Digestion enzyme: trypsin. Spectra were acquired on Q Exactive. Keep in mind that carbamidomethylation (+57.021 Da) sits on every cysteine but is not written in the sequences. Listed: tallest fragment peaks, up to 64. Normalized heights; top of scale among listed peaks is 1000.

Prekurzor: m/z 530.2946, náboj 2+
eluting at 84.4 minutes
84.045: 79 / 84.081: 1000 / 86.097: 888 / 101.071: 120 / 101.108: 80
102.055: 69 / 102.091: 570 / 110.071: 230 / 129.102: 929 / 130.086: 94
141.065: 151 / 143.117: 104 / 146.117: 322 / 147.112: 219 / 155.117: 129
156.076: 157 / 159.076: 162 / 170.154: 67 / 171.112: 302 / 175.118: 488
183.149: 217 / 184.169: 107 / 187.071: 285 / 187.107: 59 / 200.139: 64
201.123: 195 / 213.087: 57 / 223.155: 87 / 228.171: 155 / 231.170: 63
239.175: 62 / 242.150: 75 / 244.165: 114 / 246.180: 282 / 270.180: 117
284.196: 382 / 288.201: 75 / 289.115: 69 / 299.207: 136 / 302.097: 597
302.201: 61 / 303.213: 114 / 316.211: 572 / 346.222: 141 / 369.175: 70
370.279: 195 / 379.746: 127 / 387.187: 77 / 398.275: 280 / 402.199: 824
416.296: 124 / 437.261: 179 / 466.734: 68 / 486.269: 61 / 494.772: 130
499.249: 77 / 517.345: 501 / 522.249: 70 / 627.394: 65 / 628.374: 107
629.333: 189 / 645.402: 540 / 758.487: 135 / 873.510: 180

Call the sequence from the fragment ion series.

For precursor m/z 530.2946 and charge 2+: neutral mass 1058.575 Da.

Starting from water plus a proton (19.018), the y series reads from the C-terminus:
y1 175.118: +156.100 = R
y2 303.213: +128.095 = K
y3 416.296: +113.083 = L/I
y4 517.345: +101.049 = T
y5 645.402: +128.057 = Q
y6 758.487: +113.085 = L/I
y7 873.510: +115.023 = D
Intact peptide (MH+) less the final y ion: 186.07 = a gap, perhaps W, or A + D, or E + G

Beginning at a proton (1.007), read the b ions from the N-terminus:
b 187.071: +186.064 = a gap, perhaps W, or A + D, or E + G
b 302.097: +115.026 = D

Putting the steps together: {186.064}DLQTLKR. This is not a full sequence. Each L may be isoleucine.

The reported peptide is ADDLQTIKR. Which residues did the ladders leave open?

186.064 Da is AD, whose residues add up to 186.064.
The whole peptide comes to 1058.572 Da, against 1058.575 measured.

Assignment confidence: 0.99
Fragment ions:
- 84.081: Imm-K-NH3
- 86.097: Imm-L/I
- 302.097: b3+
- 645.402: y5+
- 517.345: y4+
- 175.118: y1+
- 187.071: b2+
- 873.510: y7+
- 437.261: y7++
- 159.076: a2+
- 758.487: y6+
- 494.772: y8++
- 379.746: y6++
- 416.296: y3+
- 101.071: Imm-Q
- 303.213: y2+
- 628.374: y5-NH3+
- 101.108: Imm-K
- 84.045: Imm-Q-NH3
- 627.394: y5-H2O+